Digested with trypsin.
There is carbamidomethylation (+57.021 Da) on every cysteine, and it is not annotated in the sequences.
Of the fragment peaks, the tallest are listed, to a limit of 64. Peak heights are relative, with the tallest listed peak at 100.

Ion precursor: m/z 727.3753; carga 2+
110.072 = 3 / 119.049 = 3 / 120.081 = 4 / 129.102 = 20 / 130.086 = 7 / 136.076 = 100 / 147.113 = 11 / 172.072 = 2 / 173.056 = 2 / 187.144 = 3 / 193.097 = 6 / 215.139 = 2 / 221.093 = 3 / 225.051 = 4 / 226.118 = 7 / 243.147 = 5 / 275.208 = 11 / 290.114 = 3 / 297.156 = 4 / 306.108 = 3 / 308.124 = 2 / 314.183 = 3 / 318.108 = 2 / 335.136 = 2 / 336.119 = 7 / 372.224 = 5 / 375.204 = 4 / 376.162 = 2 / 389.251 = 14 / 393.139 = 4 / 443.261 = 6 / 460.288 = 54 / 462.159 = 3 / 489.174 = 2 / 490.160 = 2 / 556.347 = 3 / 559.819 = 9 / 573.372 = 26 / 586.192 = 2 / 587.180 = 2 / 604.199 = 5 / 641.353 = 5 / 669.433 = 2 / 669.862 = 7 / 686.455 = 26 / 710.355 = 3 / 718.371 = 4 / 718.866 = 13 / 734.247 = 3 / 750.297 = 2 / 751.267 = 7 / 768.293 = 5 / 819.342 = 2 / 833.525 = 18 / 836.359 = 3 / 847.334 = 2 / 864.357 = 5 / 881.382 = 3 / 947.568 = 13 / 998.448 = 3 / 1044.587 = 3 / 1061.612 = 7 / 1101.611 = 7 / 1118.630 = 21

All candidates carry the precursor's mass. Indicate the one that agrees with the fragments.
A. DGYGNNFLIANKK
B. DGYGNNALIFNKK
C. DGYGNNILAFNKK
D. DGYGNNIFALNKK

The answer is A. b and y ions matched in the spectrum: 18 for A, 13 for B, 13 for C and 15 for D.

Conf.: 99%
Fragment annotation: 147.113 y1, 275.208 y2, 389.251 y3, 460.288 y4, 573.372 y5, 686.455 y6, 833.525 y7, 947.568 y8, 1061.612 y9, 1118.630 y10, 559.819 y10^2, 641.353 y11^2, 669.862 y12^2, 173.056 b2, 336.119 b3, 393.139 b4, 768.293 b7, 881.382 b8, 129.102 y1-18, 130.086 y1-17, 372.224 y3-17, 443.261 y4-17, 556.347 y5-17, 669.433 y6-17, 1044.587 y9-17, 1101.611 y10-17, 318.108 b3-18, 489.174 b5-18, 490.160 b5-17, 604.199 b6-17, 751.267 b7-17, 864.357 b8-17, 308.124 a3, 718.371 precursor-18^2, 718.866 precursor-17^2, 172.072 internal GN, 193.097 internal GY-28, 221.093 internal GY, 243.147 internal NK, 314.183 internal ANK, 335.136 internal YGN, 375.204 internal NFL, 376.162 internal NNF, 120.081 Imm-F, 136.076 Imm-Y